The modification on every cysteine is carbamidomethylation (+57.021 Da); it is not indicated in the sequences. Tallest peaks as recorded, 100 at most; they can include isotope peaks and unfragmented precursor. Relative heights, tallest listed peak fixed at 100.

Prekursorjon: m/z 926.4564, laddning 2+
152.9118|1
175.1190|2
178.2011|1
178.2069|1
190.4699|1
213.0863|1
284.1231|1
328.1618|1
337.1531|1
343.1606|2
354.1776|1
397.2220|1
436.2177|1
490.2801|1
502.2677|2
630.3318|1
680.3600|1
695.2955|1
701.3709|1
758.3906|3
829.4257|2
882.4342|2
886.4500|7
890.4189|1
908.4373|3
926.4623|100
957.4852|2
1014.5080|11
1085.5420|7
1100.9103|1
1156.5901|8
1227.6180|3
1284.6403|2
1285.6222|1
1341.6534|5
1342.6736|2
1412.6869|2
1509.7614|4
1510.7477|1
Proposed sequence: LNDPAGGAAAGAGAGAGAGAGAAR (prob. 99%)
Modified residues: none | Theoretical neutral mass: 1850.8983 Da | Precursor mass error: -0.0 ppm | Matched intensity: 92% | Cleavages seen: 16 of 23 | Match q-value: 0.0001 | Taxon: Trichoplusia ni | Measured neutral mass: 1850.898 Da | Stretches of unproven order: L1-D3, G17-A18, G19-A23
Labelled peaks: 175.1190 y1+, 213.0863 internal DP, 284.1231 internal DPA, 343.1606 b3+, 354.1776 internal PAGGA, 502.2677 y6+, 630.3318 y8+, 701.3709 y9+, 758.3906 y10+, 829.4257 y11+, 886.4500 y12+, 926.4623 parent++, 957.4852 y13+, 1014.5080 y14+, 1085.5420 y15+, 1156.5901 y16+, 1227.6180 y17+, 1284.6403 y18+, 1341.6534 y19+, 1412.6869 y20+, 1509.7614 y21+

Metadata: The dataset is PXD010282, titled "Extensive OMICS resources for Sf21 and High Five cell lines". Organisms in this study: Spodoptera frugiperda and Trichoplusia ni. The sample: strain: High Five; material: cells; extract: tryptic peptides, high pH reversed-phase prefractionated; method: MaxQuant Andromeda peak list, HCD FTMS. Proteolysis: trypsin. The software merged each recognised isotope cluster into one peak at charge 1.